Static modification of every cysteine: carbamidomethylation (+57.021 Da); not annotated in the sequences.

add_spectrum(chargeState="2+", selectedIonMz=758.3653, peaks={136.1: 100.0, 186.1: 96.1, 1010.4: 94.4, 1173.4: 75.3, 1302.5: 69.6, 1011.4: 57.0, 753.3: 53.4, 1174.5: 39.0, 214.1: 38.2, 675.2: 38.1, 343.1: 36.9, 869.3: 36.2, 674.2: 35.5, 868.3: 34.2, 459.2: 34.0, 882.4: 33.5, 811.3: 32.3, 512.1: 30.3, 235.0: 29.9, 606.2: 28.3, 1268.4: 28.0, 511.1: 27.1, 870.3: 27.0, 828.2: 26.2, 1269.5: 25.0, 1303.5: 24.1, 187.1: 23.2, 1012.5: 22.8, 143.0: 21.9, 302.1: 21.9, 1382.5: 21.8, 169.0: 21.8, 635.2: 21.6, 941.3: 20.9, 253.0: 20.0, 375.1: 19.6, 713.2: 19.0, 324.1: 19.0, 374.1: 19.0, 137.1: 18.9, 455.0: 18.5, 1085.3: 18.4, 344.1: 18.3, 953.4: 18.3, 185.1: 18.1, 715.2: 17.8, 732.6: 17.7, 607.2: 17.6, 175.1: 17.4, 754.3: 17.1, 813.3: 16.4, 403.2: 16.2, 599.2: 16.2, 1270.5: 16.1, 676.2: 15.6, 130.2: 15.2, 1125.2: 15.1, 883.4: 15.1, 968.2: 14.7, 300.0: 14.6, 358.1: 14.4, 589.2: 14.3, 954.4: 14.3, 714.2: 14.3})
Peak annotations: 175.1 -> y1 | 459.2 -> y4 | 606.2 -> y5 | 753.3 -> y6 | 882.4 -> y7 | 953.4 -> y8 | 1010.4 -> y9 | 1173.4 -> y10 | 1302.5 -> y11 | 214.1 -> b2 | 343.1 -> b3 | 589.2 -> y5-17 | 186.1 -> a2 | 136.1 -> immonium Y | 754.3 -> y6 M+1 | 883.4 -> y7 M+1 | 954.4 -> y8 M+1 | 1011.4 -> y9 M+1 | 1174.5 -> y10 M+1 | 1303.5 -> y11 M+1
Call: NVEYGAEFFGINR
Est. probability: 0.99
Modified residues: none | Molecular formula: C69H98N18O21 | Theoretical neutral mass: 1514.7154 Da | Mass error: +0.4 ppm | Bond coverage: 9 of 12 | From protein: GTPase Der (der, Q119L7) | Observed mass: 1514.716 Da | Stretches of unproven order: N1-V2, G10-N12

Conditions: This one is from Trichodesmium erythraeum IMS101. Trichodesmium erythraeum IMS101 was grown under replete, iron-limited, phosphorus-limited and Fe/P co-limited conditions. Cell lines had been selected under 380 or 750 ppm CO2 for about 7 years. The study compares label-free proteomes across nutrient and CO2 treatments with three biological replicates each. Sample details: strain: IMS101. Digested with trypsin. Analysis was carried out on Orbitrap Fusion. Fragments were measured at unit resolution, so match them within 0.5 m/z.